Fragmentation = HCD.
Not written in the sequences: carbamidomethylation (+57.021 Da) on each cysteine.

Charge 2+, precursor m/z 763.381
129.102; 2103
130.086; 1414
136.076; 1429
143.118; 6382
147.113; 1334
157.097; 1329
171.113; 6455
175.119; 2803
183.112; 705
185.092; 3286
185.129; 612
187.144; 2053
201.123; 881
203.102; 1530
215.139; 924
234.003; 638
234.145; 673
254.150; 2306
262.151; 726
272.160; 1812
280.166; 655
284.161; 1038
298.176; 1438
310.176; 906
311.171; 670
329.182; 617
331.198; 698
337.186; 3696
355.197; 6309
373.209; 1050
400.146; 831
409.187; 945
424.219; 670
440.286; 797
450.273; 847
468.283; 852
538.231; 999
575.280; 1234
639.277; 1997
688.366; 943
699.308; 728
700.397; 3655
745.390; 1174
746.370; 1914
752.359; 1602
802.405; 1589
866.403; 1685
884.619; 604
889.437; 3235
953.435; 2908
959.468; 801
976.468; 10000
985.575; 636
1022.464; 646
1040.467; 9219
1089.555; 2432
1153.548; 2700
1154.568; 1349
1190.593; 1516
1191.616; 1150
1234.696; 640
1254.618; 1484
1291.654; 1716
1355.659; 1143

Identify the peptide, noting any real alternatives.
1. AVTTISSNLTEM(+15.99)SR | 0.99

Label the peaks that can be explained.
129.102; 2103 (unassigned)
130.086; 1414 (unassigned)
136.076; 1429 (unassigned)
143.118; 6382 (a2)
147.113; 1334 (unassigned)
157.097; 1329 (unassigned)
171.113; 6455 (b2)
175.119; 2803 (y1)
183.112; 705 (int. VT-H2O)
185.092; 3286 (int. TT-H2O)
185.129; 612 (unassigned)
187.144; 2053 (int. TI-CO)
201.123; 881 (int. VT)
203.102; 1530 (int. TT)
215.139; 924 (int. TI)
234.003; 638 (unassigned)
234.145; 673 (unassigned)
254.150; 2306 (b3-H2O)
262.151; 726 (y2)
272.160; 1812 (b3)
280.166; 655 (unassigned)
284.161; 1038 (unassigned)
298.176; 1438 (unassigned)
310.176; 906 (unassigned)
311.171; 670 (int. NLT-H2O)
329.182; 617 (int. NLT)
331.198; 698 (unassigned)
337.186; 3696 (unassigned)
355.197; 6309 (b4-H2O)
373.209; 1050 (b4)
400.146; 831 (unassigned)
409.187; 945 (y3)
424.219; 670 (unassigned)
440.286; 797 (unassigned)
450.273; 847 (unassigned)
468.283; 852 (b5-H2O)
538.231; 999 (y4)
575.280; 1234 (y5-CH4SO)
639.277; 1997 (y5)
688.366; 943 (y6-CH4SO)
699.308; 728 (unassigned)
700.397; 3655 (unassigned)
745.390; 1174 (unassigned)
746.370; 1914 (unassigned)
752.359; 1602 (y6)
802.405; 1589 (y7-CH4SO)
866.403; 1685 (y7)
884.619; 604 (unassigned)
889.437; 3235 (y8-CH4SO)
953.435; 2908 (y8)
959.468; 801 (unassigned)
976.468; 10000 (y9-CH4SO)
985.575; 636 (unassigned)
1022.464; 646 (y9-H2O)
1040.467; 9219 (y9)
1089.555; 2432 (y10-CH4SO)
1153.548; 2700 (y10)
1154.568; 1349 (unassigned)
1190.593; 1516 (y11-CH4SO)
1191.616; 1150 (unassigned)
1234.696; 640 (unassigned)
1254.618; 1484 (unassigned)
1291.654; 1716 (y12-CH4SO)
1355.659; 1143 (unassigned)

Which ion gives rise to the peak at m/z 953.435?
For m/z 953.435, the assignment is y8: the last 8 residues (SNLTEMSR), charge 1+.